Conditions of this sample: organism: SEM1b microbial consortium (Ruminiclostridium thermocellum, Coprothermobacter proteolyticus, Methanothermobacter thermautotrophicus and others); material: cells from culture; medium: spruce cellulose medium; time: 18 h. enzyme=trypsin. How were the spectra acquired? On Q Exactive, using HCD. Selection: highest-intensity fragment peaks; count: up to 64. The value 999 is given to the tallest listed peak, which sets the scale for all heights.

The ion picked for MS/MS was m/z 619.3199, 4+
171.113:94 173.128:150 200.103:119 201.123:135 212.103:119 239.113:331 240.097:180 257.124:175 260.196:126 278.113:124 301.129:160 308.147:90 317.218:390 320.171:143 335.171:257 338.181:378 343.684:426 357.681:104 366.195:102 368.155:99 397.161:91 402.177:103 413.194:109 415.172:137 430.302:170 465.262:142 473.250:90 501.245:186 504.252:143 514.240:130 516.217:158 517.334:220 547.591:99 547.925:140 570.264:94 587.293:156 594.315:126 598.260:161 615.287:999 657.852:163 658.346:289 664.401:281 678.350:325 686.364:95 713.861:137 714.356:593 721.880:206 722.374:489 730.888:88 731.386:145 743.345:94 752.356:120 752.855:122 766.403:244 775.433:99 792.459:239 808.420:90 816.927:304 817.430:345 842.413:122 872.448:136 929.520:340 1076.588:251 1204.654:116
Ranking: {"VTHYNVQTAQQQFHQFSLGLK": "secure"}
Elemental formula: C112H168N32O32
Mass error: +0.1 ppm
Bond coverage: 17 of 20
Taxon: Acetivibrio thermocellus
Neutral mass: 2473.250 Da
Residues the ladder does not order: V1-T2, L20-K21
Peaks accounted for:
- int(LG), 171.113
- a2, 173.128
- int(AQ), 200.103
- b2, 201.123
- int(TH), 239.113
- int(QQ), 257.124
- y2, 260.196
- int(YN), 278.113
- int(HY), 301.129
- b5^2, 308.147
- y3, 317.218
- b3-18, 320.171
- b3, 338.181
- b6^2, 357.681
- int(THY), 402.177
- b7-17^2, 413.194
- int(HYN), 415.172
- y4, 430.302
- y8^2, 465.262
- a4, 473.250
- b4, 501.245
- int(HYNV), 514.240
- int(THYN), 516.217
- y5, 517.334
- a5, 587.293
- y10-17^2, 594.315
- b5-17, 598.260
- b5, 615.287
- y11-18^2, 657.852
- y11-17^2, 658.346
- y6, 664.401
- a6, 686.364
- b6, 714.356
- y12-18^2, 721.880
- y12-17^2, 722.374
- y12^2, 730.888
- y12^2 iso1, 731.386
- y13^2, 766.403
- y7-17, 775.433
- y7, 792.459
- y14-17^2, 808.420
- y14^2, 816.927
- y14^2 iso1, 817.430
- b7, 842.413
- y15-17^2, 872.448
- y8, 929.520
- y9, 1076.588
- y10, 1204.654